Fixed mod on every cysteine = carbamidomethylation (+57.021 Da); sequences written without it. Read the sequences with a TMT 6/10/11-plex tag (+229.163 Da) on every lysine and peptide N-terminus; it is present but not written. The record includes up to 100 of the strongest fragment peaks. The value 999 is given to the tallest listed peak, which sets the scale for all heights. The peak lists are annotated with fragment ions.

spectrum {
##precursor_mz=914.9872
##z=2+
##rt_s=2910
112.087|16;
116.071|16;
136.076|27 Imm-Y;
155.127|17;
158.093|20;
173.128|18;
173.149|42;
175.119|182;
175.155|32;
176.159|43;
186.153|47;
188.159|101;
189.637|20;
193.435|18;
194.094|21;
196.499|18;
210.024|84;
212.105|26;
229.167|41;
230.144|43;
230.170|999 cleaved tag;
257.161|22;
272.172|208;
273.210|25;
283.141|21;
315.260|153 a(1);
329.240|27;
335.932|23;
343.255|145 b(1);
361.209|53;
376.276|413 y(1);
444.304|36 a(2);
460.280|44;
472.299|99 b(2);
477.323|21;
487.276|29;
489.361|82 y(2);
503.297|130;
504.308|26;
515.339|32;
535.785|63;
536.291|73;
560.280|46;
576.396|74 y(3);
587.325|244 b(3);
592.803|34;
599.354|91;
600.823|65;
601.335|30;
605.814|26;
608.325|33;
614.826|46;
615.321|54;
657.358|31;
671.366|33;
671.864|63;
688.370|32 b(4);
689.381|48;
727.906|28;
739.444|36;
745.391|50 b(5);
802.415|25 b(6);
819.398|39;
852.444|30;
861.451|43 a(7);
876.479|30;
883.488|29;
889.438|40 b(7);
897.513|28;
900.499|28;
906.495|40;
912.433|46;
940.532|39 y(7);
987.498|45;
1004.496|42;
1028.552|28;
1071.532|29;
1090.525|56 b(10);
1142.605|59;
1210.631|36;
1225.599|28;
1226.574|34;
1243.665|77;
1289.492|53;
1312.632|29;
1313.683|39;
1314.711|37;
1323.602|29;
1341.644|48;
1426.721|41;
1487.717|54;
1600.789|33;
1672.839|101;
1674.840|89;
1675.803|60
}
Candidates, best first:
#1 IEDTGGSGGSYSIK, confident, 99%
PTMs: only the fixed ones
Monoisotopic mass: 1827.9620 Da
Precursor mass error: -1.2 ppm
Cleavages seen: 11 of 13
Neutral mass: 1827.960 Da
Order taken from the database: G8-S10

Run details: The study covers Homo sapiens and Mus musculus. Sample conditions: method: TMT isobaric labelling, high pH reversed-phase fractionation, nanoLC-MS/MS DDA; fraction: fraction 10. The peptides come from proteins digested with trypsin. Fragmentation mode: HCD.